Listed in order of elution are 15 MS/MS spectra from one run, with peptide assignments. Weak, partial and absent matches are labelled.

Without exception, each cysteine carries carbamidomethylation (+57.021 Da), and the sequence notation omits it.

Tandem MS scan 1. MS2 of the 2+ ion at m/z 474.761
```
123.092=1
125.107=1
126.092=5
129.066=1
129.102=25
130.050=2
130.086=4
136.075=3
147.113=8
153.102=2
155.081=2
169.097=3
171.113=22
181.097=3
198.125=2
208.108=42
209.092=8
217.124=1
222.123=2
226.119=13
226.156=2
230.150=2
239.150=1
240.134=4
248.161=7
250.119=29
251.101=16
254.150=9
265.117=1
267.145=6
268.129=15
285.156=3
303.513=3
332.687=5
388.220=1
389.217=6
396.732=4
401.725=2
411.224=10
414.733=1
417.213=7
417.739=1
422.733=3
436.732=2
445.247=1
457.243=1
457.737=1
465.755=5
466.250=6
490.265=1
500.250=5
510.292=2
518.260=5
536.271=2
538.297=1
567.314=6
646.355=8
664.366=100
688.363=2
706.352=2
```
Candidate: (ac)-NKPGVYTK (confidence 0.60); alternatively NK(ac)PGVYTK (confidence 0.30)
These differ only in where the modification sits.
Fragment assignments, taking the likeliest candidate: {"129.066": "a1", "129.102": "y1-H2O", "130.086": "y1-NH3", "136.075": "imm(Y)", "147.113": "y1", "155.081": "internal PG", "226.156": "internal KP", "230.150": "y2-H2O", "248.161": "y2", "254.150": "internal PGV", "265.117": "internal YT", "267.145": "b2-H2O", "268.129": "b2-NH3", "285.156": "b2", "332.687": "y6++", "388.220": "y7-NH3++", "396.732": "y7++", "411.224": "y3", "417.213": "internal PGVY", "465.755": "prec-H2O++", "466.250": "prec-NH3++", "510.292": "y4", "518.260": "internal PGVYT", "538.297": "b5", "567.314": "y5", "646.355": "y6-H2O", "664.366": "y6"}

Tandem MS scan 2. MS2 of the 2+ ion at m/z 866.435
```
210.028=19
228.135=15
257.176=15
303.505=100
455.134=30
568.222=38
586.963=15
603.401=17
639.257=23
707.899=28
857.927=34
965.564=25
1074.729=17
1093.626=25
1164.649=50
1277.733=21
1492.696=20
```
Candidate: (ac)-DCHLAQVPSHTVVAR (confidence 0.40)
Fragment assignments: {"228.135": "internal QV", "455.134": "b3", "568.222": "b4", "639.257": "b5", "707.899": "y13++", "857.927": "prec-NH3++", "1164.649": "y11", "1277.733": "y12"}

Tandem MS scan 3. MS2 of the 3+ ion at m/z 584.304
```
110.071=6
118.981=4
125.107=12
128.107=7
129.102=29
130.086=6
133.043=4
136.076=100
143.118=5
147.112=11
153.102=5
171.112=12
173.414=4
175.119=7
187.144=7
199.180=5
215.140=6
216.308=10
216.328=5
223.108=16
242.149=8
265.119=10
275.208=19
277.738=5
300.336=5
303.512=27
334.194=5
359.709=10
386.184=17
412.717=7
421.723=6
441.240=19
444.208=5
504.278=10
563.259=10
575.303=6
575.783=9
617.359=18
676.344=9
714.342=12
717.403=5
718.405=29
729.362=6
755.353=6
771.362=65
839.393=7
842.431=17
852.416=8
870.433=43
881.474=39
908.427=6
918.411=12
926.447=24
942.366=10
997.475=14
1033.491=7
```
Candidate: (ac)-LRTEGDGVYTLNDKK (confidence 0.80)
Fragment assignments: {"128.107": "a1", "129.102": "y1-H2O", "130.086": "y1-NH3", "136.076": "imm(Y)", "147.112": "y1", "187.144": "internal TL-CO", "215.140": "internal TL", "265.119": "internal YT", "275.208": "y2", "359.709": "y6++", "386.184": "b7++", "441.240": "y7++", "444.208": "internal TLND", "504.278": "y4", "617.359": "y5", "714.342": "b6", "718.405": "y6", "771.362": "b7", "842.431": "a8", "852.416": "b8-H2O", "870.433": "b8", "881.474": "y7", "1033.491": "b9"}

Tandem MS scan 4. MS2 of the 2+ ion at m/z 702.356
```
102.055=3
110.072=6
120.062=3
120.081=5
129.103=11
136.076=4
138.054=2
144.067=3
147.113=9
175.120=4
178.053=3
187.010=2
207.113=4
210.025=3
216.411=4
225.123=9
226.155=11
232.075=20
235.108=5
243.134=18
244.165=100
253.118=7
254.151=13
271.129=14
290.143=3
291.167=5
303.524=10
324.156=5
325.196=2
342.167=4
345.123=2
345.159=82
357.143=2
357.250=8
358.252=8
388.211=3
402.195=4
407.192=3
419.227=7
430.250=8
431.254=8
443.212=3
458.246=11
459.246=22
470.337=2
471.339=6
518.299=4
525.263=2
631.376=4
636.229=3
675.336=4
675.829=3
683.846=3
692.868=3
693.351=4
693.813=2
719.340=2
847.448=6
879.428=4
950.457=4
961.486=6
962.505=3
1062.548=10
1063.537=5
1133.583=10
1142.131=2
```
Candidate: (ac)-EVATNSELVQSGK (confidence 0.75)
Fragment assignments: {"102.055": "imm(E)", "129.103": "y1-H2O", "144.067": "a1", "147.113": "y1", "243.134": "a2", "253.118": "b2-H2O", "271.129": "b2", "291.167": "y3", "324.156": "b3-H2O", "342.167": "b3", "402.195": "y4-NH3", "419.227": "y4", "443.212": "b4", "518.299": "y5", "631.376": "y6", "693.351": "prec-H2O++", "847.448": "y8", "961.486": "y9", "1062.548": "y10", "1133.583": "y11"}

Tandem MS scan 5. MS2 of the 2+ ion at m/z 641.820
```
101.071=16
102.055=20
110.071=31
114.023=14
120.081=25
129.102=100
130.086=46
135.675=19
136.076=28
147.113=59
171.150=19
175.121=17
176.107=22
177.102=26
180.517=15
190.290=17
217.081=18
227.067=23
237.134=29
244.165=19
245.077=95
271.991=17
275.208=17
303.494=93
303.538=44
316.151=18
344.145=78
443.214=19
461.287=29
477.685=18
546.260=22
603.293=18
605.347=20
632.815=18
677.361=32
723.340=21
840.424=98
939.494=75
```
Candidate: (ac)-SDVVYTDWKK (confidence 0.85)
Modified residues: acetylation on the N-terminus | Calculated monoisotopic mass: 1281.6241 Da | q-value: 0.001 | Order not shown by the fragments: S1-D2, T6-D7
Fragment assignments: {"102.055": "a1", "129.102": "y1-H2O", "130.086": "y1-NH3", "136.076": "imm(Y)", "147.113": "y1", "217.081": "a2", "227.067": "b2-H2O", "245.077": "b2", "275.208": "y2", "316.151": "a3", "344.145": "b3", "443.214": "b4", "461.287": "y3", "632.815": "prec-H2O++", "677.361": "y5", "840.424": "y6", "939.494": "y7"}

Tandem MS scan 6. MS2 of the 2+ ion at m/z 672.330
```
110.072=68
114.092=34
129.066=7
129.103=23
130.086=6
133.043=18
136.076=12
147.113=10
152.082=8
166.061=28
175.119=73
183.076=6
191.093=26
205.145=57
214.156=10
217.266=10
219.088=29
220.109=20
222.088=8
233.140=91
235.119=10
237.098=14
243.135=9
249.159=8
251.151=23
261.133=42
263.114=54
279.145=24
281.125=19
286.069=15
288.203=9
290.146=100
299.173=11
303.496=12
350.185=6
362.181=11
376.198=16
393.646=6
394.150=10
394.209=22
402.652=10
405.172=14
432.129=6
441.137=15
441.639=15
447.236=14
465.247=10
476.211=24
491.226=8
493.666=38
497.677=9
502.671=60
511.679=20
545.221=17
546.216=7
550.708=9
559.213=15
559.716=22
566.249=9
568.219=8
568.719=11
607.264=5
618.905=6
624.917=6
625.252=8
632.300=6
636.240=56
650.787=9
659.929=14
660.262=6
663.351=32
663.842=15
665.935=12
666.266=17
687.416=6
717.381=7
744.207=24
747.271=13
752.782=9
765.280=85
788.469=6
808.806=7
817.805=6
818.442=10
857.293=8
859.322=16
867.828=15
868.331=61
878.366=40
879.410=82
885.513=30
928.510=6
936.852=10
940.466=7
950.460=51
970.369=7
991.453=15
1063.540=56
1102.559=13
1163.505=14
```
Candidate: (ac)-THLAPYSDELR (confidence 0.70)
Fragment assignments: {"110.072": "imm(H)", "136.076": "imm(Y)", "175.119": "y1", "263.114": "b2-H2O", "281.125": "b2", "288.203": "y2", "376.198": "b3-H2O", "394.209": "b3", "447.236": "b4-H2O", "465.247": "b4", "950.460": "y8", "1063.540": "y9"}

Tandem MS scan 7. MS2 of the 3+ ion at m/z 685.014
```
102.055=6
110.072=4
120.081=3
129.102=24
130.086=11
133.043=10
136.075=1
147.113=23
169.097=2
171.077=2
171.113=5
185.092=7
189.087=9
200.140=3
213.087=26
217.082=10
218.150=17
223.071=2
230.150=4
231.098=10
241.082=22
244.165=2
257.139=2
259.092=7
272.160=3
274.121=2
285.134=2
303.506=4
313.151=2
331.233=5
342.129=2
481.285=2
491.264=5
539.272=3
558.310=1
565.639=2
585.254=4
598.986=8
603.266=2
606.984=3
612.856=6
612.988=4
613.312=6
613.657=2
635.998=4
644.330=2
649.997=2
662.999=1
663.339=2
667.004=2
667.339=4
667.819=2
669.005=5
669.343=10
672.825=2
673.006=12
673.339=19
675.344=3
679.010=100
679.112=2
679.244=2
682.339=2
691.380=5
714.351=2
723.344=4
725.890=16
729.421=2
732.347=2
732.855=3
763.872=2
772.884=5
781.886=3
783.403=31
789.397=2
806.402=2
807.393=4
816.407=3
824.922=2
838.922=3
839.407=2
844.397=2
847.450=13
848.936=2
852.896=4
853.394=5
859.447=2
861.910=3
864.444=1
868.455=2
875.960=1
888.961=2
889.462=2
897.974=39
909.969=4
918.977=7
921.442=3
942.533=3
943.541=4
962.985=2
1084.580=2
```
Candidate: (ac)-SETKDLLFRDDTVCLAK (confidence 0.85)
Modified residues: acetylation on the N-terminus | Calculated monoisotopic mass: 2052.0198 Da | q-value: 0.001 | Order not shown by the fragments: S1-E2, L7-F8
Fragment assignments: {"102.055": "a1", "120.081": "imm(F)", "129.102": "y1-H2O", "130.086": "y1-NH3", "133.043": "imm(C(cam))", "147.113": "y1", "189.087": "internal DT-CO", "200.140": "y2-H2O", "217.082": "internal DT", "218.150": "y2", "230.150": "internal TK", "231.098": "a2", "241.082": "b2-H2O", "259.092": "b2", "274.121": "internal CL", "331.233": "y3", "342.129": "b3-H2O", "491.264": "y4", "539.272": "y9++", "585.254": "b5-H2O", "598.986": "y15+++", "603.266": "b5", "669.343": "y11++", "672.825": "b11-H2O++", "679.010": "prec-H2O+++", "691.380": "y6", "723.344": "b12-H2O++", "725.890": "y12++", "732.347": "b12++", "732.855": "b12++ isotope", "772.884": "b13-H2O++", "781.886": "b13++", "783.403": "y13++", "806.402": "y7", "847.450": "y14++", "852.896": "b14-H2O++", "853.394": "b14-NH3++", "861.910": "b14++", "888.961": "y15-H2O++", "889.462": "y15-NH3++", "897.974": "y15++", "921.442": "y8"}

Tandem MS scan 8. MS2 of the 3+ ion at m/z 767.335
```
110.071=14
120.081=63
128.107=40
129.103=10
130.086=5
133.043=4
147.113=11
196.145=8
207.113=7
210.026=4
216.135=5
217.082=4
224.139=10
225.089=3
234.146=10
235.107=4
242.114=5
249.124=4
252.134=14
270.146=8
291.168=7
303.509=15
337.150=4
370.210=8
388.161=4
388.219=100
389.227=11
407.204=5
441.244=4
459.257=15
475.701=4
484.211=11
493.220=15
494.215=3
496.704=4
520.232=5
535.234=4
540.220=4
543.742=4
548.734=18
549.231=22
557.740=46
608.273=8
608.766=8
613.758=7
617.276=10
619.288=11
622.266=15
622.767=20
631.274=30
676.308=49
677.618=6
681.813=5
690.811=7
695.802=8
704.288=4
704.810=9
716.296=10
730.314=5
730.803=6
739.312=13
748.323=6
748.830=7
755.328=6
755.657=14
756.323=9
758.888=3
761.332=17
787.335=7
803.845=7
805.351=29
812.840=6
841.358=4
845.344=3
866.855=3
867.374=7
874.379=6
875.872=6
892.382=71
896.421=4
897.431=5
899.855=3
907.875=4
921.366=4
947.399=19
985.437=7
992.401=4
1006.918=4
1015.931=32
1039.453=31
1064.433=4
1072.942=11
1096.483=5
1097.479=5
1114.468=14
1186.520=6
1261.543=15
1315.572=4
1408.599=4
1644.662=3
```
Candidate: (ac)-INHCRFDEFFSEGCAPGSK (confidence 0.80)
Fragment assignments: {"110.071": "imm(H)", "120.081": "imm(F)", "128.107": "a1", "129.103": "y1-H2O", "130.086": "y1-NH3", "133.043": "imm(C(cam))", "147.113": "y1", "207.113": "internal FS-CO", "216.135": "y2-H2O", "217.082": "internal SE", "234.146": "y2", "235.107": "internal FS", "242.114": "internal PGS", "252.134": "b2-H2O", "270.146": "b2", "291.168": "y3", "370.210": "y4-H2O", "388.219": "y4", "407.204": "b3", "441.244": "y5-H2O", "459.257": "y5", "484.211": "b7-H2O++", "493.220": "b7++", "520.232": "y10++", "548.734": "b8-H2O++", "549.231": "b4-H2O", "557.740": "b8++", "619.288": "y6", "622.266": "b9-H2O++", "622.767": "b9-NH3++", "631.274": "b9++", "676.308": "y7", "677.618": "y17+++", "695.802": "b10-H2O++", "704.810": "b10++", "739.312": "b11-H2O++", "748.323": "b11++", "748.830": "b11++ isotope", "761.332": "prec-H2O+++", "787.335": "y8-H2O", "803.845": "b12-H2O++", "805.351": "y8", "812.840": "b12++", "841.358": "b13++", "867.374": "y15++", "874.379": "y9-H2O", "892.382": "y9", "921.366": "b14++", "947.399": "y16++", "985.437": "b7", "1006.918": "y17-H2O++", "1015.931": "y17++", "1039.453": "y10", "1064.433": "y18-NH3++", "1072.942": "y18++", "1114.468": "b8", "1186.520": "y11", "1261.543": "b9", "1315.572": "y12", "1408.599": "b10"}

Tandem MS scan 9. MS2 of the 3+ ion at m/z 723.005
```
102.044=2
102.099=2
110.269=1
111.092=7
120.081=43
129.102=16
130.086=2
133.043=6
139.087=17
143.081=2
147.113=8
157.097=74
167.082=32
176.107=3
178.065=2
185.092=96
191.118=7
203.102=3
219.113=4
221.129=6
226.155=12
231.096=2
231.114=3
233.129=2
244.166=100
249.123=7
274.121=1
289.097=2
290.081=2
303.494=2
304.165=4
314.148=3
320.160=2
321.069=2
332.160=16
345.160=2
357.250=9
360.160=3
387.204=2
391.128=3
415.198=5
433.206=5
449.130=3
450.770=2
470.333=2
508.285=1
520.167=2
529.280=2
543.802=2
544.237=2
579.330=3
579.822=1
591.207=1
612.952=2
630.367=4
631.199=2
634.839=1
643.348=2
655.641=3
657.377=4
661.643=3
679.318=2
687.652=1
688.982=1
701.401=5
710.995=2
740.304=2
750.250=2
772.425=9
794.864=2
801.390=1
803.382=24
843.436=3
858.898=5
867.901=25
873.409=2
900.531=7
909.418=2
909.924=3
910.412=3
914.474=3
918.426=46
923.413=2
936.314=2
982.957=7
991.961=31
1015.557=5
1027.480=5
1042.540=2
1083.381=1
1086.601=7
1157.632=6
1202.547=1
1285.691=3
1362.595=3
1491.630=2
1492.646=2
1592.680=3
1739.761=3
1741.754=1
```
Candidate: (ac)-AAFTECCQAADKAACLLPK (confidence 0.85)
Modified residues: acetylation on the N-terminus | Calculated monoisotopic mass: 2165.9908 Da | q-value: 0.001 | Order not shown by the fragments: K12-A13
Fragment assignments: {"120.081": "imm(F)", "129.102": "y1-H2O", "130.086": "y1-NH3", "133.043": "imm(C(cam))", "143.081": "internal AA", "147.113": "y1", "157.097": "a2", "167.082": "b2-H2O", "185.092": "b2", "191.118": "internal AF-CO", "203.102": "internal TE-CO", "219.113": "internal AF", "221.129": "internal FT-CO", "226.155": "y2-H2O", "231.096": "internal TE", "231.114": "internal FT-H2O", "244.166": "y2", "249.123": "internal FT", "274.121": "internal CL", "289.097": "internal CQ", "290.081": "internal EC", "304.165": "a3", "314.148": "b3-H2O", "320.160": "internal AFT", "321.069": "internal CC", "332.160": "b3", "345.160": "internal ACL", "357.250": "y3", "387.204": "internal CLL", "391.128": "internal TEC", "415.198": "b4-H2O", "433.206": "b4", "449.130": "internal CCQ", "450.770": "y8++", "470.333": "y4", "508.285": "y9++", "520.167": "internal CCQA", "543.802": "y10++", "544.237": "b5-H2O", "630.367": "y5", "634.839": "y12-NH3++", "643.348": "y12++", "661.643": "y17+++", "701.401": "y6", "794.864": "y14-NH3++", "803.382": "y14++", "858.898": "y15-H2O++", "867.901": "y15++", "900.531": "y8", "909.418": "y16-H2O++", "909.924": "y16-H2O++ isotope", "918.426": "y16++", "982.957": "y17-H2O++", "991.961": "y17++", "1015.557": "y9", "1027.480": "y18++", "1086.601": "y10", "1157.632": "y11", "1285.691": "y12"}

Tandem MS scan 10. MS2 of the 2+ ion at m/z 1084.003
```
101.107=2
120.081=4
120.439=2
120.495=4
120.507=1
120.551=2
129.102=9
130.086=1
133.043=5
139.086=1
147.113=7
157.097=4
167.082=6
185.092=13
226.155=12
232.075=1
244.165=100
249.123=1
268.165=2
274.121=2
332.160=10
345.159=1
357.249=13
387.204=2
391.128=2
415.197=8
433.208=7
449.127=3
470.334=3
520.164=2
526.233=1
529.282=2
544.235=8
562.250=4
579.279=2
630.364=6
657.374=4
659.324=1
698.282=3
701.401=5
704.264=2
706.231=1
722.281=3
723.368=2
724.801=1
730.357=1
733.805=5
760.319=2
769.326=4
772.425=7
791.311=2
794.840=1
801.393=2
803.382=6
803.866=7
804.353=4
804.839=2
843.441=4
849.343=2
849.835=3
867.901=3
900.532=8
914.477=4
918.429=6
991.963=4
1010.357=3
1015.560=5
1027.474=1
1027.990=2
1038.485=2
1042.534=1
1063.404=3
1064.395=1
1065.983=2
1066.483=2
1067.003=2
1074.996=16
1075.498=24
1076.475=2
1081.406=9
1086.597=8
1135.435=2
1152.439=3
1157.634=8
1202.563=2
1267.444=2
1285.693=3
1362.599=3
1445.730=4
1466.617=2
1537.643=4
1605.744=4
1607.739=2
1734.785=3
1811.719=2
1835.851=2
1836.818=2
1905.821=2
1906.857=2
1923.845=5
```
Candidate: (ac)-AAFTECCQAADKAACLLPK (confidence 0.60)
Fragment assignments: {"101.107": "imm(K)", "120.081": "imm(F)", "129.102": "y1-H2O", "130.086": "y1-NH3", "133.043": "imm(C(cam))", "147.113": "y1", "157.097": "a2", "167.082": "b2-H2O", "185.092": "b2", "226.155": "y2-H2O", "232.075": "internal AC", "244.165": "y2", "249.123": "internal FT", "274.121": "internal CL", "332.160": "b3", "345.159": "internal ACL", "357.249": "y3", "387.204": "internal CLL", "391.128": "internal TEC", "415.197": "b4-H2O", "433.208": "b4", "449.127": "internal CCQ", "470.334": "y4", "520.164": "internal CCQA", "544.235": "b5-H2O", "562.250": "b5", "630.364": "y5", "698.282": "b12++", "701.401": "y6", "704.264": "b6-H2O", "722.281": "b6", "723.368": "y13++", "724.801": "b13-H2O++", "733.805": "b13++", "760.319": "b14-H2O++", "769.326": "b14++", "803.382": "y14++", "849.343": "b15++", "867.901": "y15++", "900.532": "y8", "918.429": "y16++", "991.963": "y17++", "1015.560": "y9", "1027.474": "y18++", "1063.404": "b9-H2O", "1074.996": "prec-H2O++", "1075.498": "prec-NH3++", "1081.406": "b9", "1086.597": "y10", "1152.439": "b10", "1157.634": "y11", "1285.693": "y12", "1445.730": "y13", "1466.617": "b13", "1537.643": "b14", "1605.744": "y14", "1734.785": "y15", "1835.851": "y16", "1905.821": "b17-H2O", "1923.845": "b17"}

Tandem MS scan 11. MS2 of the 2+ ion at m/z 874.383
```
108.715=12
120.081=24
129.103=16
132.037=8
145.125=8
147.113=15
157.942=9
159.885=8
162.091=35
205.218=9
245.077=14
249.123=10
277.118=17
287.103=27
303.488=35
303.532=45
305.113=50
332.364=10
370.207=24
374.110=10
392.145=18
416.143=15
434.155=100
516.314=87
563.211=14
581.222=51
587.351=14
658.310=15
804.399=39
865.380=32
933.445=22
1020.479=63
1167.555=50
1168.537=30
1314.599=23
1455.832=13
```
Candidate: (ac)-FDEFFSEGCAPGSKK (confidence 0.85)
Modified residues: acetylation on the N-terminus | Calculated monoisotopic mass: 1746.7559 Da | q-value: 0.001 | Order not shown by the fragments: F1-D2, G8-C9, P11-K14
Fragment assignments: {"120.081": "imm(F)", "129.103": "y1-H2O", "147.113": "y1", "162.091": "a1", "245.077": "internal DE", "277.118": "a2", "287.103": "b2-H2O", "305.113": "b2", "370.207": "internal PGSK", "392.145": "internal DEF", "416.143": "b3-H2O", "434.155": "b3", "516.314": "y5", "563.211": "b4-H2O", "581.222": "b4", "587.351": "y6", "804.399": "y8", "865.380": "prec-H2O++", "933.445": "y9", "1020.479": "y10", "1167.555": "y11"}

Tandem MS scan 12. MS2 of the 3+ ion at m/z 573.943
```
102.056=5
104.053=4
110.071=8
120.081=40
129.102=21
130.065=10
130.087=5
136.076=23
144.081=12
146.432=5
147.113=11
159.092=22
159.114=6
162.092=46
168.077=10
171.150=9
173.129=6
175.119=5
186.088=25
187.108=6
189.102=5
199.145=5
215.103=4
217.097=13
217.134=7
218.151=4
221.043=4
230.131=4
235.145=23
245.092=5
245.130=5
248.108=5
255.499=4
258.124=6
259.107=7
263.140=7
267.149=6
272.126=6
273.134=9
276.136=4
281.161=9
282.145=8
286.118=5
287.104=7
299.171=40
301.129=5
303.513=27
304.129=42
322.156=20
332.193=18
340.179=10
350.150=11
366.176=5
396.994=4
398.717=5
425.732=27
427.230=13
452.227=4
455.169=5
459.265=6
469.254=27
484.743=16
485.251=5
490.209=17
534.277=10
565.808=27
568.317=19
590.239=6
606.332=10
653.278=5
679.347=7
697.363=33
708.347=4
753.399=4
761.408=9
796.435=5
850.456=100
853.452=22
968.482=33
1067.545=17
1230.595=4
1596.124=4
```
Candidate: (ac)-FNWYVDGVEVHNAK (confidence 0.80)
Fragment assignments: {"102.056": "imm(E)", "110.071": "imm(H)", "120.081": "imm(F)", "129.102": "y1-H2O", "130.087": "y1-NH3", "136.076": "imm(Y)", "147.113": "y1", "159.092": "imm(W)", "162.092": "a1", "186.088": "internal NA", "187.108": "internal VD-CO", "215.103": "internal VD", "218.151": "y2", "235.145": "internal YV-CO", "263.140": "internal YV", "272.126": "internal VDG", "273.134": "internal NW-CO", "276.136": "a2", "286.118": "b2-H2O", "287.104": "b2-NH3", "301.129": "internal NW", "304.129": "b2", "322.156": "internal WY-CO", "332.193": "y3", "340.179": "y6-H2O++", "350.150": "internal WY", "366.176": "internal EVH", "398.717": "y7++", "427.230": "y8++", "452.227": "y4-NH3", "469.254": "y4", "484.743": "y9++", "490.209": "b3", "534.277": "y10++", "568.317": "y5", "653.278": "b4", "679.347": "y6-H2O", "697.363": "y6", "796.435": "y7", "853.452": "y8", "968.482": "y9", "1067.545": "y10", "1230.595": "y11"}

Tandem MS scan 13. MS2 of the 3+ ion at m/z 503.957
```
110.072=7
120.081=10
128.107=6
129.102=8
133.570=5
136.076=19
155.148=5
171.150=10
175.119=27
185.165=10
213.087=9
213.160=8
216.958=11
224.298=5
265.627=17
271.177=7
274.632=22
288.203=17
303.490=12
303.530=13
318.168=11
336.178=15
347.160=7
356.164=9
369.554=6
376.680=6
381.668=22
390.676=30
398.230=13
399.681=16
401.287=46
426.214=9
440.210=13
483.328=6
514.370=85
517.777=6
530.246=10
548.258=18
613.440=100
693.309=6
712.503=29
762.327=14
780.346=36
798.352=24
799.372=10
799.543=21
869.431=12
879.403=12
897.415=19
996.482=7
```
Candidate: (ac)-RHPDYSVVLLLR (confidence 0.90)
Modified residues: acetylation on the N-terminus | Calculated monoisotopic mass: 1508.8463 Da | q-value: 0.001 | Order not shown by the fragments: R1-H2, P3-D4
Fragment assignments: {"110.072": "imm(H)", "136.076": "imm(Y)", "175.119": "y1", "185.165": "internal VL-CO", "213.087": "internal PD", "213.160": "internal VL", "265.627": "b4-H2O++", "271.177": "y2-NH3", "274.632": "b4++", "288.203": "y2", "318.168": "b2-H2O", "336.178": "b2", "347.160": "b5-H2O++", "356.164": "b5++", "390.676": "b6-H2O++", "399.681": "b6++", "401.287": "y3", "440.210": "b7-H2O++", "514.370": "y4", "530.246": "b4-H2O", "548.258": "b4", "613.440": "y5", "693.309": "b5-H2O", "712.503": "y6", "780.346": "b6-H2O", "798.352": "b6", "799.543": "y7", "869.431": "a7", "879.403": "b7-H2O", "897.415": "b7", "996.482": "b8"}

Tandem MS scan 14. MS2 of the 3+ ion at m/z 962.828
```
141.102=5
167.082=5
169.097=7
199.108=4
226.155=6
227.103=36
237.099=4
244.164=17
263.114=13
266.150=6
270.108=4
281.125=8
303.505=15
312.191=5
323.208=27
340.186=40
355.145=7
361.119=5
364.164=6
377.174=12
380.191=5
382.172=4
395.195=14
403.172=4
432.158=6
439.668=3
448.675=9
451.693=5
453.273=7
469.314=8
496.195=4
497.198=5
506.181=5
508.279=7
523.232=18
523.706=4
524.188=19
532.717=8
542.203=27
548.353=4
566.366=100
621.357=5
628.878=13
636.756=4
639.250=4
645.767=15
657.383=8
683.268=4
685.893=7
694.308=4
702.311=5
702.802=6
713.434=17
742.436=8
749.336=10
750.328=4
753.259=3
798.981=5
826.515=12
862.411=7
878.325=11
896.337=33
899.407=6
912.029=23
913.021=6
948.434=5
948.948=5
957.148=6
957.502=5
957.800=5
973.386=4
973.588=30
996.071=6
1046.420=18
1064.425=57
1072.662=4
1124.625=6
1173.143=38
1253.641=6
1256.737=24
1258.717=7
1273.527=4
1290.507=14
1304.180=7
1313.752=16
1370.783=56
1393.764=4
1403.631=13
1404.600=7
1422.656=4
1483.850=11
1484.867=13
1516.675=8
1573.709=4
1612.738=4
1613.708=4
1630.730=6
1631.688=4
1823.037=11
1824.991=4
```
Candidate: (ac)-THTCPPCPAPELLGGPSVFLFPPKPK (confidence 0.85)
Modified residues: acetylation on the N-terminus | Calculated monoisotopic mass: 2885.4608 Da | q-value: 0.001 | Order not shown by the fragments: T1-H2, P6-C7, P10-E11, P16-S17, P23-K24, P25-K26
Fragment assignments: {"141.102": "internal PA-CO", "169.097": "internal PA", "199.108": "internal PE-CO", "226.155": "y2-H2O", "227.103": "internal PE", "244.164": "y2", "263.114": "b2-H2O", "266.150": "internal PAP", "281.125": "b2", "323.208": "internal PPK", "340.186": "internal PEL", "355.145": "internal CPP", "364.164": "b3-H2O", "382.172": "b3", "395.195": "internal PAPE", "439.668": "b7-H2O++", "448.675": "b7++", "453.273": "internal PELL", "469.314": "y4", "496.195": "internal HTCP", "497.198": "b8++", "508.279": "internal PAPEL", "523.232": "internal PPCPA", "523.706": "b9-H2O++", "524.188": "b4-H2O", "532.717": "b9++", "542.203": "b4", "566.366": "y5", "621.357": "internal PAPELL", "628.878": "y11++", "636.756": "b11-H2O++", "639.250": "b5", "645.767": "b11++", "657.383": "y12++", "685.893": "y13++", "702.311": "b12++", "713.434": "y6", "742.436": "y14++", "798.981": "y15++", "826.515": "y7", "878.325": "b7-H2O", "896.337": "b7", "912.029": "y17++", "948.434": "b18-H2O++", "957.148": "prec-NH3+++", "973.588": "y8", "996.071": "y19++", "1046.420": "b9-H2O", "1064.425": "b9", "1072.662": "y9", "1124.625": "y21++", "1173.143": "y22++", "1256.737": "y11", "1290.507": "b11", "1313.752": "y12", "1370.783": "y13", "1483.850": "y14", "1516.675": "b13", "1573.709": "b14", "1612.738": "b15-H2O", "1630.730": "b15", "1823.037": "y17"}

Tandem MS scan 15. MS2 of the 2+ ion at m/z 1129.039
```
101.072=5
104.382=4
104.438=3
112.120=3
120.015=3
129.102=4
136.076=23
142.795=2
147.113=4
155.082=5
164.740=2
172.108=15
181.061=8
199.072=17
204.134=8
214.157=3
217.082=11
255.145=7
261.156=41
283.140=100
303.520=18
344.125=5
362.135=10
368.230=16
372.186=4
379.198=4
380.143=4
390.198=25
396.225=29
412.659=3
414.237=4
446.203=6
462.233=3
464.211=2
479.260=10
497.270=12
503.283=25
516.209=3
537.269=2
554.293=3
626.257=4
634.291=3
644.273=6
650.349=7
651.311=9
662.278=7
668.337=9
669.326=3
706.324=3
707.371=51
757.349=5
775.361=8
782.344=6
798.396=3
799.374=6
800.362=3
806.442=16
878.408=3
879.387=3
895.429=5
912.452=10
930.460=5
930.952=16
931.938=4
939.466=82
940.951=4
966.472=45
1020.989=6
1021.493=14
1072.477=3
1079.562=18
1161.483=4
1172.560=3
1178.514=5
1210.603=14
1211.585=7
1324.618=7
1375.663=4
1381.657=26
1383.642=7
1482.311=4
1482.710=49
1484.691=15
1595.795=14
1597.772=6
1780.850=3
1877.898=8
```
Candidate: (ac)-SSYPGQITGNMICVGFLEGGK (confidence 0.50)
Fragment assignments: {"101.072": "imm(Q)", "129.102": "y1-H2O", "136.076": "imm(Y)", "147.113": "y1", "155.082": "internal PG", "199.072": "b2-H2O", "204.134": "y2", "217.082": "b2", "261.156": "y3", "283.140": "internal PGQ", "362.135": "b3-H2O", "372.186": "y4-H2O", "380.143": "b3", "390.198": "y4", "396.225": "internal PGQI", "446.203": "internal YPGQ", "497.270": "internal PGQIT", "503.283": "y5", "516.209": "b5-H2O", "554.293": "internal PGQITG", "644.273": "b6-H2O", "650.349": "y6", "662.278": "b6", "707.371": "y7", "757.349": "b7-H2O", "775.361": "b7", "798.396": "y15++", "806.442": "y8", "930.460": "y18-H2O++", "930.952": "y18-NH3++", "939.466": "y18++", "966.472": "y9", "1020.989": "y19++", "1021.493": "y19++ isotope", "1079.562": "y10", "1161.483": "b11-NH3", "1178.514": "b11", "1210.603": "y11", "1381.657": "y13", "1482.710": "y14", "1595.795": "y15", "1780.850": "y17"}

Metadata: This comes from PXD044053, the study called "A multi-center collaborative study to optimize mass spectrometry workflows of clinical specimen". Material from Homo sapiens was analysed. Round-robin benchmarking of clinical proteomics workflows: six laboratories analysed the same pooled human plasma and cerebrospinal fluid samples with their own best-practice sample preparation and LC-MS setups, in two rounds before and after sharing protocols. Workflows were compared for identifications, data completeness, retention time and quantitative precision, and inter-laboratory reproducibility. The enzyme used for digestion was trypsin. Spectra were acquired by HCD fragmentation.